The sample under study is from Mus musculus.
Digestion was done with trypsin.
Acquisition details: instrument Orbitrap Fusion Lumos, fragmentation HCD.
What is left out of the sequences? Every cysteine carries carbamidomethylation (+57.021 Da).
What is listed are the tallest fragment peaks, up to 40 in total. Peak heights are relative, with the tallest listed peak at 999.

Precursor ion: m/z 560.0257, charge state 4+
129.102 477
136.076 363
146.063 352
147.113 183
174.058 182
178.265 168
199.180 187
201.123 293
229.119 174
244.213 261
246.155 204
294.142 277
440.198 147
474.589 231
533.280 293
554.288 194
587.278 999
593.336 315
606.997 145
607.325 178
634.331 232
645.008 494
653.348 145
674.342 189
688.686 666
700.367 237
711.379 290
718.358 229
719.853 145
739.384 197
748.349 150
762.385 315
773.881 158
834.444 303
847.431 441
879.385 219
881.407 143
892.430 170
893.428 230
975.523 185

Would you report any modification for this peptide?
Yes, report acetylation on the N-terminus.

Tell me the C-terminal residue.
Arginine (R).

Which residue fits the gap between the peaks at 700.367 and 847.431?
Observed difference: 147.064. Matching residue: phenylalanine (F). Residue mass: 147.068.

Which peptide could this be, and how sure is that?
(+42.01)-MMNGRPGHEPLKFLPDEAR [90%]

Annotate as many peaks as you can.
y5+ 587.278 | y18+++ 688.686 | y17+++ 645.008 | y7+ 847.431 | a1+ 146.063 | y10++ 593.336 | y5++ 294.142 | y6+ 700.367 | y2+ 246.155 | y8+ 975.523 | b1+ 174.058 | y16+++ 606.997